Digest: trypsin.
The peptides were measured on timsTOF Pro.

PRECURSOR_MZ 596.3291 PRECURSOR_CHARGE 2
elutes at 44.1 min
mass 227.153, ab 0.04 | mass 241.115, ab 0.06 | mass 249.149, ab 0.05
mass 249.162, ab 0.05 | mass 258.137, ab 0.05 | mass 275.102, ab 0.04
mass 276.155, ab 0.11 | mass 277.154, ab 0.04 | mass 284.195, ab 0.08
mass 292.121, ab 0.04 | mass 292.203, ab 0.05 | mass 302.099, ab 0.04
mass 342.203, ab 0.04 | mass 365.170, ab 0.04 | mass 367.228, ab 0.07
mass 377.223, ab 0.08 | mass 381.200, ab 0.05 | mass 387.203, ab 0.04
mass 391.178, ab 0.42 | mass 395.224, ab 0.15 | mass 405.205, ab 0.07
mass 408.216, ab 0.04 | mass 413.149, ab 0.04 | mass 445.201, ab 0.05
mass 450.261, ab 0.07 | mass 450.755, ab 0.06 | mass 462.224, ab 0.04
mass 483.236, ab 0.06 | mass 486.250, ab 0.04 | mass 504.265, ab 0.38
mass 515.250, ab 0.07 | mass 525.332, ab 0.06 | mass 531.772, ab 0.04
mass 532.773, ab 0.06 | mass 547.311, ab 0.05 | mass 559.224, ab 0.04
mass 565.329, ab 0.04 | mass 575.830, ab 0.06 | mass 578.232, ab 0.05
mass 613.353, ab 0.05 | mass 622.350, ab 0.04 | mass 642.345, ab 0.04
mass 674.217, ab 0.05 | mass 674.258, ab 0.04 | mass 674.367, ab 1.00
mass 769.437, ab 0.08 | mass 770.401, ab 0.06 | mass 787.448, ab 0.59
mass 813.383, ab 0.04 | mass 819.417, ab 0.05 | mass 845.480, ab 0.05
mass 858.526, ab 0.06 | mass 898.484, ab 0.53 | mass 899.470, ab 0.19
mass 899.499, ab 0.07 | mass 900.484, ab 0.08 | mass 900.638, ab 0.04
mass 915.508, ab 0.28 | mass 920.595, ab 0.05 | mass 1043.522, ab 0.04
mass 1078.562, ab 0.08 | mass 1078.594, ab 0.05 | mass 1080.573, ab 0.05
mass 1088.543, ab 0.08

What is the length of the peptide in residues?
10 residues in total.

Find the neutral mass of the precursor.
A neutral mass of 1190.644 Da follows from (m/z − 1.00728) × 2.

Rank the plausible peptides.
  LYQIGLLDEK 99%

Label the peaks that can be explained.
276.155 [y2 +EK]; 391.178 [y3 +D]; 504.265 [y4 +L]; 674.367 [y6 +GL]; 787.448 [y7 +I]; 915.508 [y8 +Q]; 1078.562 [y9 +Y]; 277.154 [b2 +LY]; 405.205 [b3 +Q]; 486.250 [y4-H2O]; 769.437 [y7-H2O]; 898.484 [y8-NH3]; 387.203 [b3-H2O]; 899.499 [b8-NH3]; 249.162 [a2]; 377.223 [a3]; 284.195 [internal-IGL]; 342.203 [internal-LLD]

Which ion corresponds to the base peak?
m/z 674.367 is labelled y6, which refers to the last 6 residues (GLLDEK), charge 1+.